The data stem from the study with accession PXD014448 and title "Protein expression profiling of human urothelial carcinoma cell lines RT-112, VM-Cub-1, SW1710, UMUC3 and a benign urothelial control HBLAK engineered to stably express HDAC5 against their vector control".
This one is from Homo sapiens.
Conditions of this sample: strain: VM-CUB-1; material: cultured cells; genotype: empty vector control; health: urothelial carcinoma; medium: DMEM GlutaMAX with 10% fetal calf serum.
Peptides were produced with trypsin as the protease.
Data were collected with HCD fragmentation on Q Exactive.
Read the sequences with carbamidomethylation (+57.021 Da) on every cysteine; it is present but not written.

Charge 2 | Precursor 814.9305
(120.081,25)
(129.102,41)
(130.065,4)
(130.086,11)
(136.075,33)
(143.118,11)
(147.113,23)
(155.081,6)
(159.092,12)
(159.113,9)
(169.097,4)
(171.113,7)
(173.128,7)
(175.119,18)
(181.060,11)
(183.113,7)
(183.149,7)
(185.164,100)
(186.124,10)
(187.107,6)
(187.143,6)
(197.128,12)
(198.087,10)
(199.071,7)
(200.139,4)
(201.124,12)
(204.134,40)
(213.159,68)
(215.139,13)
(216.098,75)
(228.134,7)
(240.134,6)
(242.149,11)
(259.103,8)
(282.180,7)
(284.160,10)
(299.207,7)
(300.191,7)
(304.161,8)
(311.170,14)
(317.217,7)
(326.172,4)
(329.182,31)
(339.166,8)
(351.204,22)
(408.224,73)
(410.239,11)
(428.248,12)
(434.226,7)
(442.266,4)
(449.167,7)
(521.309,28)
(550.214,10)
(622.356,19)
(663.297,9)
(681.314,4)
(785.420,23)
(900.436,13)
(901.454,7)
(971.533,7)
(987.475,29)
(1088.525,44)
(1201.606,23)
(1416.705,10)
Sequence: VLSQLTSDYTIGFGK - confident
PTMs: none
Calculated monoisotopic mass: 1627.8457 Da
From protein: Integrin beta-4 (ITGB4, P16144)
Observed mass: 1627.846 Da
Residues whose order the peaks leave open: V1-L2
Fragment assignments:
185.16 a(2)
216.10 internal SQ
408.22 y(4)
213.16 b(2)
1088.53 y(10)
129.10 y(1)-18
204.13 y(2)
136.08 immonium Y
329.18 internal LSQ
987.48 y(9)
521.31 y(5)
120.08 immonium F
1201.61 y(11)
785.42 y(7)
147.11 y(1)
351.20 y(3)
622.36 y(6)
311.17 internal LSQ-18
215.14 internal LT
900.44 y(8)
201.12 internal LS
428.25 b(4)
197.13 internal LT-18
130.09 y(1)-17
143.12 internal IG-28
242.15 internal QL
410.24 b(4)-18
198.09 internal SQ-18
1416.71 y(13)
186.12 y(2)-18
171.11 internal IG
173.13 internal LS-28
300.19 b(3)
183.11 internal LS-18
282.18 b(3)-18
187.11 y(2)-17
187.14 internal LT-28
442.27 internal LSQL